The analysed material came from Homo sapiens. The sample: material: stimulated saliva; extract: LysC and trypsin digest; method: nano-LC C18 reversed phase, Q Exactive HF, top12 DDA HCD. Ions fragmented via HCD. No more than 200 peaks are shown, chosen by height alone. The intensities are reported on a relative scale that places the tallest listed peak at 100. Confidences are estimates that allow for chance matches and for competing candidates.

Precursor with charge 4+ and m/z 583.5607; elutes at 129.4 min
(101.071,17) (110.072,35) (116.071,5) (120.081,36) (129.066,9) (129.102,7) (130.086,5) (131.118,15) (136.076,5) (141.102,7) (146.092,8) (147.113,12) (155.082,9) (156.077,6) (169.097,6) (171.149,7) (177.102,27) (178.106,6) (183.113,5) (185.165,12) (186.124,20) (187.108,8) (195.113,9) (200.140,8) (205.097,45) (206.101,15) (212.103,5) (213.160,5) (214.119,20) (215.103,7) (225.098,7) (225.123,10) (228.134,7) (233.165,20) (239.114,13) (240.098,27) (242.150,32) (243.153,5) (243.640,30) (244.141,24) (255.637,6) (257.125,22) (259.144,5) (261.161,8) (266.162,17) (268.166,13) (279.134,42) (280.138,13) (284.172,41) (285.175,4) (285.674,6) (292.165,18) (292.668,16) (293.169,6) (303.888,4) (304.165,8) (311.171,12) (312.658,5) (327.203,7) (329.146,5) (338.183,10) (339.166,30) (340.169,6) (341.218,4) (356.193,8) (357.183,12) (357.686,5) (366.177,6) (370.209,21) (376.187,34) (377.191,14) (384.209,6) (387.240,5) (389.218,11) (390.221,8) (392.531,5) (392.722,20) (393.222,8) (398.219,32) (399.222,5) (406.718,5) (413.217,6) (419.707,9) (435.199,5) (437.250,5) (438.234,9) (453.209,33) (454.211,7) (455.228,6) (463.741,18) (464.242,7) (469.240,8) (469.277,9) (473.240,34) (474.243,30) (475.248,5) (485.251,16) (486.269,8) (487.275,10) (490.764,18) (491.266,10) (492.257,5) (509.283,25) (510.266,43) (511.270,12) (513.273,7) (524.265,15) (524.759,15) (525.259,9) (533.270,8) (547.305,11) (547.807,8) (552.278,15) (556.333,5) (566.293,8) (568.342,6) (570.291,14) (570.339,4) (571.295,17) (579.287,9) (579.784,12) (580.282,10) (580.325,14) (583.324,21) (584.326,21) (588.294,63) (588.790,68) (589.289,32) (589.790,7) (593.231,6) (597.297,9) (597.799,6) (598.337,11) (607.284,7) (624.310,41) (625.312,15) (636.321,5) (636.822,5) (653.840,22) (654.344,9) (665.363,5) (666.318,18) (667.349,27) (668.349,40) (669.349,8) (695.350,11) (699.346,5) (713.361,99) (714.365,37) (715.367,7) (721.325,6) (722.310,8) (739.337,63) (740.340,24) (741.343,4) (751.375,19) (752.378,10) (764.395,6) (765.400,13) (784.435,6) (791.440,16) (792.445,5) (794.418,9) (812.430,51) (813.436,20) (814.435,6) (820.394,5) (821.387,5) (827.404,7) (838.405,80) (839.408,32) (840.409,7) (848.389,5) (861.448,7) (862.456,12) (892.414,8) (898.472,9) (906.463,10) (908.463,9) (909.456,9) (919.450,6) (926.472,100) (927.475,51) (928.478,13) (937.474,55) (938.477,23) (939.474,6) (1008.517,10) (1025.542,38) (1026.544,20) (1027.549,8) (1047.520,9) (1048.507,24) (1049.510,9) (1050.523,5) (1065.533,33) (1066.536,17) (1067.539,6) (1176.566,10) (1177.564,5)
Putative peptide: FIHSLDVNVIQQVVDNPQ[Deamidated]HK
How sure: favoured, 70%
Other possibilities: FIHSLDVNVIQQVVDN[Deamidated]PQHK, outside chance, 30%
Protein match: BPI fold-containing family A member 2 (BPIFA2, Q96DR5) | Location: 223-242 | Taxon: Homo sapiens
Marked peaks under the best match: [(147.113, "y(1)"), (284.172, "y(2)"), (413.217, "y(3)"), (510.266, "y(4)"), (255.637, "y(4) 2+"), (624.310, "y(5)"), (312.658, "y(5) 2+"), (739.337, "y(6)"), (838.405, "y(7)"), (419.707, "y(7) 2+"), (937.474, "y(8)"), (469.240, "y(8) 2+"), (1065.533, "y(9)"), (533.270, "y(9) 2+"), (597.297, "y(10) 2+"), (653.840, "y(11) 2+"), (261.161, "b(2)"), (398.219, "b(3)"), (485.251, "b(4)"), (598.337, "b(5)"), (713.361, "b(6)"), (357.183, "b(6) 2+"), (812.430, "b(7)"), (406.718, "b(7) 2+"), (926.472, "b(8)"), (463.741, "b(8) 2+"), (1025.542, "b(9)"), (513.273, "b(9) 2+"), (129.102, "y(1)-H2O"), (130.086, "y(1)-NH3"), (266.162, "y(2)-H2O"), (492.257, "y(4)-H2O"), (607.284, "y(5)-NH3"), (721.325, "y(6)-H2O"), (722.310, "y(6)-NH3"), (820.394, "y(7)-H2O"), (821.387, "y(7)-NH3"), (1047.520, "y(9)-H2O"), (1048.507, "y(9)-NH3"), (524.265, "y(9)-H2O 2+"), (524.759, "y(9)-NH3 2+"), (1176.566, "y(10)-NH3"), (588.294, "y(10)-H2O 2+"), (588.790, "y(10)-NH3 2+"), (580.325, "b(5)-H2O"), (695.350, "b(6)-H2O"), (794.418, "b(7)-H2O"), (908.463, "b(8)-H2O"), (455.228, "b(8)-NH3 2+"), (1008.517, "b(9)-NH3"), (233.165, "a(2)"), (570.339, "a(5)"), (784.435, "a(7)"), (898.472, "a(8)"), (185.165, "internal VI-CO"), (186.124, "internal VN-CO"), (187.108, "internal DV-CO"), (200.140, "internal QV-CO"), (212.103, "internal NP"), (213.160, "internal VI"), (214.119, "internal VN"), (215.103, "internal DV"), (225.098, "internal HS"), (228.134, "internal QV"), (242.150, "internal IQ"), (257.125, "internal QQ"), (327.203, "internal NVI"), (329.146, "internal DVN"), (338.183, "internal IHS"), (341.218, "internal VIQ"), (356.193, "internal QQV"), (370.209, "internal IQQ"), (453.209, "internal HSLD"), (469.277, "internal VIQQ"), (101.071, "Imm-Q"), (110.072, "Imm-H"), (120.081, "Imm-F"), (243.153, "internal IQ iso1"), (285.175, "y(2) iso1"), (357.686, "b(6) 2+ iso1"), (399.222, "b(3) iso1"), (454.211, "internal HSLD iso1"), (464.242, "b(8) 2+ iso1"), (511.270, "y(4) iso1"), (525.259, "y(9)-NH3 2+ iso1"), (589.289, "y(10)-NH3 2+ iso1"), (589.790, "y(10)-NH3 2+ iso2"), (597.799, "y(10) 2+ iso1"), (625.312, "y(5) iso1"), (654.344, "y(11) 2+ iso1"), (714.365, "b(6) iso1"), (715.367, "b(6) iso2"), (740.340, "y(6) iso1"), (741.343, "y(6) iso2"), (813.436, "b(7) iso1"), (814.435, "b(7) iso2"), (839.408, "y(7) iso1"), (840.409, "y(7) iso2"), (927.475, "b(8) iso1"), (928.478, "b(8) iso2"), (938.477, "y(8) iso1"), (939.474, "y(8) iso2"), (1026.544, "b(9) iso1"), (1027.549, "b(9) iso2"), (1049.510, "y(9)-NH3 iso1"), (1066.536, "y(9) iso1"), (1067.539, "y(9) iso2"), (1177.564, "y(10)-NH3 iso1")]